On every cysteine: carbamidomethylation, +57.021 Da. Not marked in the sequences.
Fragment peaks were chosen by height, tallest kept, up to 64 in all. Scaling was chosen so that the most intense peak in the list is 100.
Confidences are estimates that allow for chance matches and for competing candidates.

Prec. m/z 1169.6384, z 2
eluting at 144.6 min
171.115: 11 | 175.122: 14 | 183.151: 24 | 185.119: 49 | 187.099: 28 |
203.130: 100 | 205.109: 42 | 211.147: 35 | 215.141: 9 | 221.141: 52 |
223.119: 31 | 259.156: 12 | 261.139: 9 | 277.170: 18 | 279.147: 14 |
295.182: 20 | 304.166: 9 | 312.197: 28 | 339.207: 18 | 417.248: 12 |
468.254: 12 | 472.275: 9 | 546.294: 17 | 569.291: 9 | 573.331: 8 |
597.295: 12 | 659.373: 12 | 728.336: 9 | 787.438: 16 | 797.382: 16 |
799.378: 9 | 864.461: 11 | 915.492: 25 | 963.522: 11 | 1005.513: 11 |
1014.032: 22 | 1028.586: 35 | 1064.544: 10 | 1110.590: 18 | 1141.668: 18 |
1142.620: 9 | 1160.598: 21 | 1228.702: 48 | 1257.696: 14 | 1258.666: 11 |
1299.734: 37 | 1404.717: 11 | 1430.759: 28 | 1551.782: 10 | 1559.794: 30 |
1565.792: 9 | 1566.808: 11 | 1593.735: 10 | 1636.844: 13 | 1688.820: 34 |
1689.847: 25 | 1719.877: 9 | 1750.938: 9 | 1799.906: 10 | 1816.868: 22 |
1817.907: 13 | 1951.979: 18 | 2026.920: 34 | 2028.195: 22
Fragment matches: 1228.702 -> y10, 1299.734 -> y11, 211.147 -> b2, 1028.586 -> y8, 1688.820 -> y14, 1559.794 -> y13, 312.197 -> b3, 1430.759 -> y12, 915.492 -> y7, 183.151 -> a2, 1014.032 -> y17(2+), 1160.598 -> prec-H2O(2+), 1141.668 -> y9, 339.207 -> internal PLQ, 546.294 -> y4, 787.438 -> y6, 175.122 -> y1, 597.295 -> internal PLQEE, 659.373 -> y5, 417.248 -> y3, 1005.513 -> y17-NH3(2+), 1551.782 -> b14, 1064.544 -> y18(2+), 1799.906 -> y15-NH3, 304.166 -> y2, 728.336 -> internal PLQEEM
Ranking: {"PLTPLQEEMASLLQQIEIER": 0.99}
Modified residues: none
Calculated mass: 2337.2250 Da
Precursor error: +15.9 ppm
Matched intensity: 42%
Cleavages seen: 16 of 19
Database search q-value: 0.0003
Stretches of unproven order: P1-L2, P4-Q6

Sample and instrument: Origin (species): Homo sapiens. The sample: strain: HK-2; material: cells; treatment: sodium oxalate. Peptides were generated by digestion with trypsin. Run on Q Exactive, fragmented with HCD.